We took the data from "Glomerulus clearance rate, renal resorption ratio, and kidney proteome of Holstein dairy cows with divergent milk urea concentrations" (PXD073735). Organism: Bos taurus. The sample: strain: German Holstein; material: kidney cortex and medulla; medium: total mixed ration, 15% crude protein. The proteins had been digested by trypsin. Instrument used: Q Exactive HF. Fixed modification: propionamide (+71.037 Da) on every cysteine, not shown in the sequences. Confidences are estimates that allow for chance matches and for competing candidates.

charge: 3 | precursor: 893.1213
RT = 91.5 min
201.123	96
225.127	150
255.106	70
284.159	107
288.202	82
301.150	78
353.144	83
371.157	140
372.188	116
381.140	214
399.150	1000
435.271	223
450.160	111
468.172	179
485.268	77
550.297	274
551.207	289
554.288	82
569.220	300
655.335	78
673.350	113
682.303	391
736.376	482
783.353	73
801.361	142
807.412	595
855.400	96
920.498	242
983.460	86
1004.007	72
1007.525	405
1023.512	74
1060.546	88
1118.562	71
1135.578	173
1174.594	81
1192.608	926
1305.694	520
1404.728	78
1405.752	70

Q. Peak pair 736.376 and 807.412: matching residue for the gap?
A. The observed gap, 71.036, agrees with the residue mass of alanine (A), 71.037.

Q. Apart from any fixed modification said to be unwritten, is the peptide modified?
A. Yes, record cyclisation to pyroglutamate on the N-terminus.

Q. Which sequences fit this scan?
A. (pyro)-QDATSTITSIASNVIGQSLAWDFIR
Conf.: 99%

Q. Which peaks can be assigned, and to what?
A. 399.15 = b4, 1192.61 = y10, 807.41 = y6, 1305.69 = y11, 736.38 = y5, 1007.53 = y8, 682.30 = b7-H2O, 569.22 = b6-H2O, 550.30 = y4, 920.50 = y7, 435.27 = y3, 381.14 = b4-H2O, 468.17 = b5-H2O, 1135.58 = y9, 801.36 = b8, 371.16 = a4, 372.19 = ASNV internal, 201.12 = SI internal, 983.46 = b10-H2O, 288.20 = y2, 1174.59 = y10-H2O, 301.15 = SNV internal, 783.35 = b8-H2O, 1118.56 = y9-NH3